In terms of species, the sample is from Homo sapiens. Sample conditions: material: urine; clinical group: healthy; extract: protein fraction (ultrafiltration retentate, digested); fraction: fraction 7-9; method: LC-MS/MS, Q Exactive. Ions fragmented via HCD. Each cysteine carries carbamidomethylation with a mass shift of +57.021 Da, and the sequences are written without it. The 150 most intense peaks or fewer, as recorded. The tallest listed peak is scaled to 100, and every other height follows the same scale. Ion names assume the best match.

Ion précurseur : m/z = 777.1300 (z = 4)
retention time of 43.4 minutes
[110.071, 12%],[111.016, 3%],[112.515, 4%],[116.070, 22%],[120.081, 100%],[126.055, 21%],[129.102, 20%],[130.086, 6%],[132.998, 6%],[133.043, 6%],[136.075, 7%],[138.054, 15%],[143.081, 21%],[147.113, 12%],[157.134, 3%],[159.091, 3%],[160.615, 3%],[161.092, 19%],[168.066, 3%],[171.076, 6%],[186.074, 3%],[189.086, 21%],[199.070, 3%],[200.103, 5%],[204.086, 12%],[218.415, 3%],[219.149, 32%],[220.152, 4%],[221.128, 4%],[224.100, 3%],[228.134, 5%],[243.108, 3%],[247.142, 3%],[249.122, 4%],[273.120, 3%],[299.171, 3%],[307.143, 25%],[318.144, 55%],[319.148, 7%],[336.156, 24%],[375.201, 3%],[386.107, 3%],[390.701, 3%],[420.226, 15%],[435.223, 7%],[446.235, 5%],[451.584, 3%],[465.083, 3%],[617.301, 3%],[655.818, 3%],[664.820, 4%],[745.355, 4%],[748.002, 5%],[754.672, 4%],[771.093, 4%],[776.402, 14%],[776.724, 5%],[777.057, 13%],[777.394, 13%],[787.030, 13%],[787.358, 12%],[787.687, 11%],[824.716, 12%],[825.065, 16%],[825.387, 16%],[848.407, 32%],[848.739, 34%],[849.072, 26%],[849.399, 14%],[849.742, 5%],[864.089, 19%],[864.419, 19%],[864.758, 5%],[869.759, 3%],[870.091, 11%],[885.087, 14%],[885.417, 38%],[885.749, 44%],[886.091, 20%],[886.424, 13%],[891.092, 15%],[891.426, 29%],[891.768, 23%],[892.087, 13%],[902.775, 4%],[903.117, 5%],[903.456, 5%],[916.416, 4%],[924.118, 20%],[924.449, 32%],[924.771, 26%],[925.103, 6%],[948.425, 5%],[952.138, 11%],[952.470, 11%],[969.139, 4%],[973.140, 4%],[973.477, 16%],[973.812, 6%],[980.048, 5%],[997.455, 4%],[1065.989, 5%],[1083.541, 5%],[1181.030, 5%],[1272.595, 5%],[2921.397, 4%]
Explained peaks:
- 147.113: y1
- 307.143: y2
- 420.226: y3
- 617.301: y11++
- 997.455: y17++
- 1065.989: y18++
- 787.030: y20+++
- 824.716: y21+++
- 848.407: y22+++
- 891.092: y23+++
- 924.118: y24+++
- 973.140: y25+++
- 189.086: b2
- 336.156: b3
- 435.223: b4
- 129.102: y1-H2O
- 130.086: y1-NH3
- 171.076: b2-H2O
- 318.144: b3-H2O
- 161.092: a2
- 200.103: int QA
- 219.149: int FV-CO
- 221.128: int TF-CO
- 228.134: int VQ
- 247.142: int FV
- 249.122: int TF
- 299.171: int VQA
- 375.201: int FVQ
- 110.071: H immonium
- 120.081: F immonium
- 133.043: C(cam) immonium
- 220.152: int FV-CO 13C
- 319.148: b3-H2O 13C
- 787.358: y20+++ 13C
- 787.687: y20+++ 13C2
- 848.739: y22+++ 13C
- 849.072: y22+++ 13C2
- 849.399: y22+++ 13C3
- 891.426: y23+++ 13C
- 891.768: y23+++ 13C2
- 924.449: y24+++ 13C
Candidate peptides:
1. STFVQALVEHVKEECDRLGPGM[Oxidation]ADICK - fairly high, 90%
Mods: oxidation on M22; Mass error: +5.8 ppm; Matched intensity: 54%; Backbone bonds with an ion: 12 of 26; Organism: Homo sapiens